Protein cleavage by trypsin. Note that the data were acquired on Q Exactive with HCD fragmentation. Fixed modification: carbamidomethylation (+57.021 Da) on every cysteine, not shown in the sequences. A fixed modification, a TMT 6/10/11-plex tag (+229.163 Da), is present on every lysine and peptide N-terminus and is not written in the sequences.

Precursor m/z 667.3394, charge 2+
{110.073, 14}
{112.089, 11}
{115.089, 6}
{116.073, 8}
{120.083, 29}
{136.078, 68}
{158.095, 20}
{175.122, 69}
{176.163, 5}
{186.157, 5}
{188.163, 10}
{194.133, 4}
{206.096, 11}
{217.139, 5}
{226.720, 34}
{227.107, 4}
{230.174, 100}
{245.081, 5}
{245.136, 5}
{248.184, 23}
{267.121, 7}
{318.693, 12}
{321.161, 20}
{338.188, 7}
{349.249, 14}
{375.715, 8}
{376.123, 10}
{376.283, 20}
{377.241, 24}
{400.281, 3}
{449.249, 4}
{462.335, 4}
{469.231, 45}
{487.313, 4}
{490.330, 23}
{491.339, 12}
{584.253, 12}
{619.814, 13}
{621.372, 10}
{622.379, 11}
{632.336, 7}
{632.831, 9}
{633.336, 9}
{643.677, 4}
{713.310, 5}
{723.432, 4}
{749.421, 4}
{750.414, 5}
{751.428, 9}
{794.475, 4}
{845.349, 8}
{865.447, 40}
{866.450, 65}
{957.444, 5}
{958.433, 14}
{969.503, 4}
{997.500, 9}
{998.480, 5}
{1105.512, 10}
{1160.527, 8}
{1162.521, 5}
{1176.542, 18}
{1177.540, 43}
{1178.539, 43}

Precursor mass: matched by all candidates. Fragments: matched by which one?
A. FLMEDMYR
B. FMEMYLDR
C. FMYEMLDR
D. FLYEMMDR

The peptide is FLMEDMYR (A). Per candidate, the matched b and y ions number 11 for A, 3 for B, 3 for C and 4 for D.

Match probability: 99%
Matched peaks: {"immonium R-17": 112.089, "immonium F": 120.083, "immonium Y": 136.078, "y1-17": 158.095, "y1": 175.122, "tag ion": 230.174, "y2-17": 321.161, "y2": 338.188, "a1": 349.249, "int MED": 376.123, "b1": 377.241, "a2": 462.335, "y3": 469.231, "b2": 490.330, "b2+i": 491.339, "y4": 584.253, "b3": 621.372, "y5": 713.310, "b4": 750.414, "b5": 865.447, "y7": 957.444}